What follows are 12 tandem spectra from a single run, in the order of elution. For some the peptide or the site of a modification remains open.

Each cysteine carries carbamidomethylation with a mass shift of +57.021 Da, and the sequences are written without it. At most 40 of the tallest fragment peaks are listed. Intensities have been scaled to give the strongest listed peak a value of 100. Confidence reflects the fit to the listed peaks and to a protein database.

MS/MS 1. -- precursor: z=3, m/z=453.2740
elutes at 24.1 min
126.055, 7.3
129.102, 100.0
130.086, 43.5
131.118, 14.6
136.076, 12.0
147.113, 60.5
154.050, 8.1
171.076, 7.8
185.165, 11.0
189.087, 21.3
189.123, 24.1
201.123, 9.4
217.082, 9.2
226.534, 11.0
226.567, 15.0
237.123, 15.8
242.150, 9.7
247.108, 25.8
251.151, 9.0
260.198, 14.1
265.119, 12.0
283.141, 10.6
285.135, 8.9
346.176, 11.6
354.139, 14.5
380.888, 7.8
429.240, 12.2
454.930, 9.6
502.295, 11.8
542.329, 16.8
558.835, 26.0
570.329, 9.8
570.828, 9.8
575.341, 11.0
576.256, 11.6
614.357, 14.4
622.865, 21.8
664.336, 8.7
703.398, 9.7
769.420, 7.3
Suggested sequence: IQLARPHPGQIK
Confidence: very strong
Other contenders: none close
Modified residues: none; Elemental formula: C61H104N20O15; Observed mass: 1356.800 Da
Labelled peaks:
y1-H2O	129.10
y1-NH3	130.09
y1	147.11
b2	242.15
y2	260.20
PGQ internal	283.14
y9^2	502.30
y5	542.33
y10^2	558.84
y11-NH3^2	614.36
y11^2	622.87

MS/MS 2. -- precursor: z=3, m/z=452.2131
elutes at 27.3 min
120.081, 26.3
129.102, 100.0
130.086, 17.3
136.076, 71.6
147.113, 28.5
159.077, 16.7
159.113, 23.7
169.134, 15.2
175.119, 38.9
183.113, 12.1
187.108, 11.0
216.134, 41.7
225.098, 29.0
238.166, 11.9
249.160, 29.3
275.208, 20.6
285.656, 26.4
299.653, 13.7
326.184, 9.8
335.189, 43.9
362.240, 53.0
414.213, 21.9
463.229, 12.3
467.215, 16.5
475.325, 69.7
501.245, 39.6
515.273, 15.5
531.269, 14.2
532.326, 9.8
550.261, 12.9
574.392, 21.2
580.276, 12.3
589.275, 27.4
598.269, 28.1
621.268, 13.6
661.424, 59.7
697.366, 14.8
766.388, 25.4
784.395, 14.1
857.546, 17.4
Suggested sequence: LM(+15.99)RNPEMYER
Confidence: moderate
Other contenders: LMRNPEM(+15.99)YER (very weak)
Observed mass: 1353.617 Da
Labelled peaks (best match):
immonium Y	136.08
y1	175.12
b4	531.27
y9-CH4SO^2	589.28
y4	598.27
y9^2	621.27

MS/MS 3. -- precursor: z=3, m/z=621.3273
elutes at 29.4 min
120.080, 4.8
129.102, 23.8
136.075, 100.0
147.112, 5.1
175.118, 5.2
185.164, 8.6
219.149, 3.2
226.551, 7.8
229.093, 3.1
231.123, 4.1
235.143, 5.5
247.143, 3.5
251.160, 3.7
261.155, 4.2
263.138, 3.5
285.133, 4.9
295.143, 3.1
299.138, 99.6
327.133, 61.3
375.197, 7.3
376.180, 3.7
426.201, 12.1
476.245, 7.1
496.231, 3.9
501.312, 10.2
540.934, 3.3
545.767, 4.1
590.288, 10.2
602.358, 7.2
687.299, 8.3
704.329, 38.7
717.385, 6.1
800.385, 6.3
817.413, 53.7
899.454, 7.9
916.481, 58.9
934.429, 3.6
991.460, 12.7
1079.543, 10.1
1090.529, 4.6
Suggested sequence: IKHFFVVGGCDTPTKR
Confidence: strong
Other contenders: none close
Modified residues: only the fixed ones; Elemental formula: C84H132N24O22S; Observed mass: 1860.960 Da
Labelled peaks:
immonium F	120.08
y1	175.12
y4^2	251.16
y9^2	496.23
y4	501.31
y14^3	540.93
y10^2	545.77
y5	602.36
y6	717.39
y8	934.43
y9	991.46
y10	1090.53
Likely interfering peptide: YYVINNTNNK, charge 2, m/z 621.81; its peaks: y1 147.11, y2 261.16, b2 327.13, y3 375.20, b3 426.20, y4 476.25, y5 590.29, y6 704.33, y7 817.41, y8 916.48, y9 1079.54

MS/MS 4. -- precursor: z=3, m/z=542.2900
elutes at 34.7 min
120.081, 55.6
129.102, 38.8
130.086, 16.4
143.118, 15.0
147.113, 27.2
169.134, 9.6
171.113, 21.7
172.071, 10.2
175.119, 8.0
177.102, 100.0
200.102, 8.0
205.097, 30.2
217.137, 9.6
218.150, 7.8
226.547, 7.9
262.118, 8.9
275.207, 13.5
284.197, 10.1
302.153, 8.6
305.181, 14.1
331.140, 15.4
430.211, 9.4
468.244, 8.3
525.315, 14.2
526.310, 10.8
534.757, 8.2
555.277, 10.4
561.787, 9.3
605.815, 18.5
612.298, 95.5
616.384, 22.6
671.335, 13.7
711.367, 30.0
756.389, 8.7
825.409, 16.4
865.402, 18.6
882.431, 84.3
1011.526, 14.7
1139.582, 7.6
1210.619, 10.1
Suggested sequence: LGLMAQEEHPMIKK
Confidence: very strong
Other contenders: none close
Modified residues: none; Elemental formula: C71H121N19O20S2; Observed mass: 1623.848 Da
Labelled peaks:
y1-H2O	129.10
y1-NH3	130.09
a2	143.12
y1	147.11
b2	171.11
y2	275.21
b3	284.20
GLM internal	302.15
MAQ internal	331.14
y9-NH3^2	561.79
y10^2	605.82
y5	616.38
y11^2	671.34
y13^2	756.39
y8	1011.53
y9	1139.58
y10	1210.62

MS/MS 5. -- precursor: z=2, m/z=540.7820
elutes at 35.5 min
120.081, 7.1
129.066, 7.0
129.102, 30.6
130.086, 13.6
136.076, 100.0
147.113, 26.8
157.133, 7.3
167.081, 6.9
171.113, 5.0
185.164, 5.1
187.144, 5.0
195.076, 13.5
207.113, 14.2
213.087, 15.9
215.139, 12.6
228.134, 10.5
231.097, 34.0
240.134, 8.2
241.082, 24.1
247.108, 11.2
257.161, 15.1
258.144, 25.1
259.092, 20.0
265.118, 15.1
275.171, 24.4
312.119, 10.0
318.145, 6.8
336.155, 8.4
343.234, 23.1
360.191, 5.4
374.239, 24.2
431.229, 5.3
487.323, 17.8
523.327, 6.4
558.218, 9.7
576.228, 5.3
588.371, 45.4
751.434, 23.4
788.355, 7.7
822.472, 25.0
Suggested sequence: EEAYTLVQK
Confidence: very strong
Other contenders: none close
Modified residues: none; Elemental formula: C48H77N11O17; Observed mass: 1079.549 Da
Labelled peaks:
y1-H2O	129.10
y1-NH3	130.09
immonium Y	136.08
y1	147.11
TL-CO internal	187.14
TL internal	215.14
VQ internal	228.13
a2	231.10
b2-H2O	241.08
YT-H2O internal	247.11
y2-H2O	257.16
y2-NH3	258.14
b2	259.09
YT internal	265.12
y2	275.17
b3-H2O	312.12
AYT-H2O internal	318.15
AYT internal	336.16
y3	374.24
y4	487.32
b5-H2O	576.23
y5	588.37
y6	751.43
y7	822.47

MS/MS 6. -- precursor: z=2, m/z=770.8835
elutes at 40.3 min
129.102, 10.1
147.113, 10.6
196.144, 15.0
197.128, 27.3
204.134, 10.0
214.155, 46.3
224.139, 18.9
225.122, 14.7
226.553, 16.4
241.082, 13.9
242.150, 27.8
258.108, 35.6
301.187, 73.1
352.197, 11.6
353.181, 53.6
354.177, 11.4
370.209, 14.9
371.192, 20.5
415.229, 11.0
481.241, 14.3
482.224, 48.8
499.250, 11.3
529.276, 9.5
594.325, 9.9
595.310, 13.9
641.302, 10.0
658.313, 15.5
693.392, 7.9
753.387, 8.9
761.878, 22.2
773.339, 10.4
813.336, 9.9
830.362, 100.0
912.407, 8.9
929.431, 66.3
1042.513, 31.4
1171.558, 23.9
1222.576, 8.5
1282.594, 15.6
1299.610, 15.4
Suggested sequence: QLQELVGDENNPGK
Confidence: very strong
Other contenders: none close
Modified residues: none; Elemental formula: C64H105N19O25; Observed mass: 1539.752 Da
Labelled peaks:
y1-H2O	129.10
y1	147.11
y2	204.13
a2	214.16
b2-H2O	224.14
b2-NH3	225.12
b2	242.15
QE internal	258.11
y3	301.19
b3-H2O	352.20
b3-NH3	353.18
b3	370.21
LQE internal	371.19
y4	415.23
b4-H2O	481.24
b4-NH3	482.22
b4	499.25
y5	529.28
b5-H2O	594.33
b5-NH3	595.31
y12-H2O^2	641.30
y6	658.31
b6-H2O	693.39
parent-H2O^2	761.88
y7	773.34
y8-NH3	813.34
y8	830.36
y9-NH3	912.41
y9	929.43
y10	1042.51
y11	1171.56
b11-H2O	1222.58
y12-NH3	1282.59
y12	1299.61

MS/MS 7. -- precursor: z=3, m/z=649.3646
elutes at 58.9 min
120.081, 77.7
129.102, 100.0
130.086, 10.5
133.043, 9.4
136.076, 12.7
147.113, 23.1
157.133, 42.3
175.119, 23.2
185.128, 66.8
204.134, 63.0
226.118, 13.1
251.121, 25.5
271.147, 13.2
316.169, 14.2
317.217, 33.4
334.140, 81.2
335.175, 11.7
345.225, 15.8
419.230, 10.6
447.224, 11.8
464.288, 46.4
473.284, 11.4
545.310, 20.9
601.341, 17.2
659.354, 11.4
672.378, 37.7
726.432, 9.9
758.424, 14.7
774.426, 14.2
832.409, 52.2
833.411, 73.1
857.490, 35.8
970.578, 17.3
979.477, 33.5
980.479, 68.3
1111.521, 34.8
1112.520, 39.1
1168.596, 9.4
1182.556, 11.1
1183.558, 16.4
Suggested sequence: KYVLDDNKIVVNPIGMK
Confidence: strong
Other contenders: none close
Modified residues: none; Elemental formula: C88H148N22O25S; Observed mass: 1945.072 Da
Labelled peaks:
y1-H2O	129.10
y1-NH3	130.09
immonium Y	136.08
y1	147.11
y3	335.18
y5	545.31
y6	659.35
y7	758.42
y8	857.49
y9	970.58
Likely interfering peptide: LAMFCAQQGLR, charge 2, m/z 647.82; its peaks: y1 175.12, b2 185.13, b3 316.17, y3 345.23, y4 473.28, y5 601.34, y6 672.38, y7 832.41, y8 979.48

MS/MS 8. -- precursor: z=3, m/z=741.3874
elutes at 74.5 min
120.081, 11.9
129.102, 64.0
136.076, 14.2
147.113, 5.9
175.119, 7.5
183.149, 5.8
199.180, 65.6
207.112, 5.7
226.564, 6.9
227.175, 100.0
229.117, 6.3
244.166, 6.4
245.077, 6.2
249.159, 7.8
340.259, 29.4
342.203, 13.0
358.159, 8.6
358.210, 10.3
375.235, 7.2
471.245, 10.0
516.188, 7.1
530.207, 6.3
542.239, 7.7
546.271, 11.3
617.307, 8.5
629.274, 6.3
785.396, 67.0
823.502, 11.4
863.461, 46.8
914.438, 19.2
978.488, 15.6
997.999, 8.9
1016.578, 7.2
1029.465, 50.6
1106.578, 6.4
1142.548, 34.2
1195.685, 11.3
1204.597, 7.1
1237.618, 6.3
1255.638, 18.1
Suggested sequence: KVLAEALMEMKDPYIDTVR
Confidence: strong
Other contenders: none close
Modified residues: none; Elemental formula: C98H164N24O30S2; Observed mass: 2221.140 Da
Labelled peaks:
immonium Y	136.08
y1	175.12
y3-NH3	358.21
y3	375.24
y7	863.46
y8	978.49
y17^2	998.00
y9	1106.58
y10	1237.62
Likely interfering peptide: LLLLDEPAAGMNPK, charge 2, m/z 741.41; its peaks: y1 147.11, b2 227.18, y2 244.17, b3 340.26, y5 546.27, y6 617.31, y8 785.40, y9 914.44, y10 1029.47, y11 1142.55, y12 1255.64

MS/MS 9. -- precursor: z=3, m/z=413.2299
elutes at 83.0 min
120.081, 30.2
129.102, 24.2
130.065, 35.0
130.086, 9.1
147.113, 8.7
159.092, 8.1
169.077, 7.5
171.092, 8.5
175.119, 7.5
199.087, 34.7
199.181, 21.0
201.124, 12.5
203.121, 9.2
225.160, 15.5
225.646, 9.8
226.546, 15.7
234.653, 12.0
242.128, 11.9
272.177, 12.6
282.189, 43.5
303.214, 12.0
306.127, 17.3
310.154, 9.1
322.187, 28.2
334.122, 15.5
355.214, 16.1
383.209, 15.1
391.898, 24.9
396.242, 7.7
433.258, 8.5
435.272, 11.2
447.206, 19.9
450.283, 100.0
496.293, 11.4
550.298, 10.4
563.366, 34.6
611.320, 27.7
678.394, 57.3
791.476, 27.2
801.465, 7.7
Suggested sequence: M(+15.99)WIIDIFRK
Confidence: very strong
Other contenders: none close
Modified residues: oxidation on M1; Elemental formula: C59H92N14O13S; Observed mass: 1236.668 Da
Labelled peaks:
immonium F	120.08
y1-H2O	129.10
y1-NH3	130.09
y1	147.11
immonium W	159.09
y3^2	225.65
y4^2	282.19
y2	303.21
a2	306.13
b2	334.12
b3-CH4SO	383.21
parent-CH4SO^3	391.90
y6^2	396.24
y3-NH3	433.26
b3	447.21
y3	450.28
b4-CH4SO	496.29
y4	563.37
b5-CH4SO	611.32
y5	678.39
y6	791.48

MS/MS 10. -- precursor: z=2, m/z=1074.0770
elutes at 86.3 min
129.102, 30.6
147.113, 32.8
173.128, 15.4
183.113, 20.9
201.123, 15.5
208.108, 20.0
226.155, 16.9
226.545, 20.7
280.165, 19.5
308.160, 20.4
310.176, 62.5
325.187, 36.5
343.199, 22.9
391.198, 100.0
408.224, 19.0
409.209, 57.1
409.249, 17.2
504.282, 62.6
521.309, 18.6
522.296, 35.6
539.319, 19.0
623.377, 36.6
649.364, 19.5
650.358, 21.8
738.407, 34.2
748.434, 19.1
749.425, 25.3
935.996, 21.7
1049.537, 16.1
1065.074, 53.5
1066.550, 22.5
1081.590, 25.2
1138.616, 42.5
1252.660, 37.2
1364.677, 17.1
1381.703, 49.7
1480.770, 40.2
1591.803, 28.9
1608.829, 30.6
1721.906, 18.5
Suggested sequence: QPVTLQVENGPFVDTIVYK
Confidence: very strong
Other contenders: none close
Modified residues: none; Elemental formula: C99H155N23O30; Observed mass: 2146.139 Da
Labelled peaks:
y1-H2O	129.10
y1	147.11
VT-CO internal	173.13
VT-H2O internal	183.11
VT internal	201.12
b2-H2O	208.11
b3-NH3	308.16
y2	310.18
b3	325.19
TLQ internal	343.20
b4-H2O	408.22
b4-NH3	409.21
y3	409.25
b5-H2O	521.31
b5-NH3	522.30
b5	539.32
y5	623.38
b6-H2O	649.36
b6-NH3	650.36
y6	738.41
b7-H2O	748.43
b7-NH3	749.43
b10-NH3	1049.54
parent-H2O^2	1065.07
b10	1066.55
y9	1081.59
y10	1138.62
y11	1252.66
y12-NH3	1364.68
y12	1381.70
y13	1480.77
y14-NH3	1591.80
y14	1608.83
y15	1721.91

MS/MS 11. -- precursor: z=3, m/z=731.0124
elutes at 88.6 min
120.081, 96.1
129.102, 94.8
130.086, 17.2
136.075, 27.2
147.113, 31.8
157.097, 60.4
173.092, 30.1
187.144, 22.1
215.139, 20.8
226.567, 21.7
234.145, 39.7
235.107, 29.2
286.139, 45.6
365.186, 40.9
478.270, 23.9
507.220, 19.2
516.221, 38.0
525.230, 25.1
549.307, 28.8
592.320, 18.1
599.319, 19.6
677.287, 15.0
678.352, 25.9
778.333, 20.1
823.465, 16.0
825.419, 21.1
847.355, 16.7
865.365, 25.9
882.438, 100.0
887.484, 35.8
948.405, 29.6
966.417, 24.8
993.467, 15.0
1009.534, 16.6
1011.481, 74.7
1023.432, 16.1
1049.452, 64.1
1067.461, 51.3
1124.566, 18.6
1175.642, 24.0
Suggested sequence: EFREDTSTTLEGFEALMSK
Confidence: very strong
Other contenders: none close
Modified residues: none; Elemental formula: C94H147N23O35S; Observed mass: 2190.015 Da
Labelled peaks:
immonium F	120.08
y1-H2O	129.10
y1-NH3	130.09
y1	147.11
TL-CO internal	187.14
TL internal	215.14
y2	234.15
y3	365.19
y4	478.27
b9-H2O^2	525.23
y5	549.31
b5	677.29
y6	678.35
b6	778.33
y7	825.42
b7-H2O	847.36
b7	865.37
y8	882.44
b8-H2O	948.41
b8	966.42
y9-H2O	993.47
y9	1011.48
b9-H2O	1049.45
b9	1067.46
y10	1124.57

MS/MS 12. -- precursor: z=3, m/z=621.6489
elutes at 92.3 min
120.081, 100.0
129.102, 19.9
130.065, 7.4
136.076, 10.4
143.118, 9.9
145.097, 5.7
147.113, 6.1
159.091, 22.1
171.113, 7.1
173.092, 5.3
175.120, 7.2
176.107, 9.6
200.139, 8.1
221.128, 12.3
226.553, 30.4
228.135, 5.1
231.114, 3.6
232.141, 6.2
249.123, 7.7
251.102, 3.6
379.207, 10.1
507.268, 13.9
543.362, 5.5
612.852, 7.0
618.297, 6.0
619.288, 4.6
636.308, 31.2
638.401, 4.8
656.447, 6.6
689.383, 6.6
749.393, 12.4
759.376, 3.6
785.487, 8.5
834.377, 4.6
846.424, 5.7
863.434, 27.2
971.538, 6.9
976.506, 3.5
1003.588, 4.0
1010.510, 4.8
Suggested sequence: TALNEMVQTWSEINVK
Confidence: strong
Other contenders: none close
Modified residues: none; Elemental formula: C81H131N21O27S; Observed mass: 1861.925 Da
Labelled peaks:
y1-H2O	129.10
a2	145.10
y1	147.11
immonium W	159.09
b2	173.09
y6	689.38
b7	759.38
y8	976.51

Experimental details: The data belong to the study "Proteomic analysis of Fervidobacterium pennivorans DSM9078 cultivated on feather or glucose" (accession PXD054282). Source species: Fervidobacterium pennivorans DSM 9078. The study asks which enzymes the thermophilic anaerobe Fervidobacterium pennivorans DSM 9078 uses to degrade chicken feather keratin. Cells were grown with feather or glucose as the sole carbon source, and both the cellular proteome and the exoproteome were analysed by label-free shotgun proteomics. Recorded for this sample: strain: DSM 9078; genome: CP003260. Digestion of the proteins employed trypsin. These spectra were measured on Orbitrap Exploris 480.